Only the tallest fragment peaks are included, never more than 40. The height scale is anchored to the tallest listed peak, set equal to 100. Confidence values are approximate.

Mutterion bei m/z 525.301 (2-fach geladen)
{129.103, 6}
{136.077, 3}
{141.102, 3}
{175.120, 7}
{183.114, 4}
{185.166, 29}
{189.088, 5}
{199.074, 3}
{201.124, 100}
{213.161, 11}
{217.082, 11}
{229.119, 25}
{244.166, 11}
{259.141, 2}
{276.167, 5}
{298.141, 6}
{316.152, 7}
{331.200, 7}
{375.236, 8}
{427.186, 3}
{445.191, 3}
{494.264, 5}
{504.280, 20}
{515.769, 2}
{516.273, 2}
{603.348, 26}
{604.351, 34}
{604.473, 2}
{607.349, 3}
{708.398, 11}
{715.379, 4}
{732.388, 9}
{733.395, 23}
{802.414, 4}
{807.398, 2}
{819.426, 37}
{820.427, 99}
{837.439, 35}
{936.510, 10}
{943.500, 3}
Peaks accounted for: 244.166 is y2 +PK; 331.200 is y3 +S; 494.264 is y4 +Y; 607.349 is y5 +I; 708.398 is y6 +T; 837.439 is y7 +E; 936.510 is y8 +V; 213.161 is b2 +IV; 129.103 is y1-H2O; 819.426 is y7-H2O; 185.166 is a2; 136.077 is immonium Y
Sequences that fit:
#1 IVETIYSPK [99%]
PTMs: none
Formula: C49H80N10O15
Theoretical neutral mass: 1048.5805 Da
Intensity explained: 28%
Backbone bonds with an ion: 7 of 8
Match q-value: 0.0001
Taxon: Acididesulfobacillus acetoxydans
Precursor neutral mass: 1048.587 Da
Order not shown by the fragments: P8-K9
Looks chimeric with: DLSEVEVTR, charge 2, m/z 524.27; its peaks: 175.120 is y1; 229.119 is b2; 276.167 is y2; 316.152 is b3; 375.236 is y3; 504.280 is y4; 603.348 is y5

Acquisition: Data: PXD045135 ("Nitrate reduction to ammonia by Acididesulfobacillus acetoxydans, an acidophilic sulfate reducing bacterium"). This one is from Acididesulfobacillus acetoxydans. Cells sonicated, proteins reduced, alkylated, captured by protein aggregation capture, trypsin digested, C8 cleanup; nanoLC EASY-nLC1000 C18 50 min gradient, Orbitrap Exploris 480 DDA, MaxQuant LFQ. Sample details: strain: DSM 29876; material: cells; medium: anoxic basal medium with glycerol and yeast extract; time: mid-exponential phase; treatment: nitrate as electron acceptor (20 mM nitrate). Digested with trypsin. Acquisition: HCD on Orbitrap Exploris 480.